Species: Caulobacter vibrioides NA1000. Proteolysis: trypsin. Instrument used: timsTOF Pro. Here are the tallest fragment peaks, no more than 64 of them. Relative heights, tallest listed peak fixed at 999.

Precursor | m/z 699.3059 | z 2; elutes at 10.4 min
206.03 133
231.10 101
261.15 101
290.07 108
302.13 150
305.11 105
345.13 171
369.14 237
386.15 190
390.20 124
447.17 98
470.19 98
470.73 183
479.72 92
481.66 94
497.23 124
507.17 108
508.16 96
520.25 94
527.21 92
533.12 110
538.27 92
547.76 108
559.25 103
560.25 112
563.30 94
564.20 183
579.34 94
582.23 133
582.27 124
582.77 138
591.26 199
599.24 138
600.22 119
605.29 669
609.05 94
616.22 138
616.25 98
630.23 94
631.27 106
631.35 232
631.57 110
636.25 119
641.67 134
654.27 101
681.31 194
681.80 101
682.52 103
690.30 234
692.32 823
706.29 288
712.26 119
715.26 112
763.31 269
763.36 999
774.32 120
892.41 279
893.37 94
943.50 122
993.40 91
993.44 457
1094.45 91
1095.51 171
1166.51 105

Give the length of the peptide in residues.
Length: 13 residues.

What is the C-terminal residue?
Residue: lysine (K).

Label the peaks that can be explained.
261.15 y2 +NK | 390.20 y3 +E | 605.29 y5 +SQ | 692.32 y6 +S | 763.36 y7 +A | 892.41 y8 +E | 993.44 y9 +T | 497.23 y9²⁺ | 547.76 y10²⁺ +T | 591.26 y11²⁺ +S | 706.29 b7 | 582.27 y11-H2O²⁺ | 690.30 parent-H2O²⁺ | 231.10 int TE | 302.13 int TEA | 582.77 y11-H2O²⁺ 13C

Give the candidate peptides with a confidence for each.
SESTTEASSQENK (0.99)

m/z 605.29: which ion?
The peak at m/z 605.29 is the ion y5, which here means the last 5 residues (SQENK), charge 1+.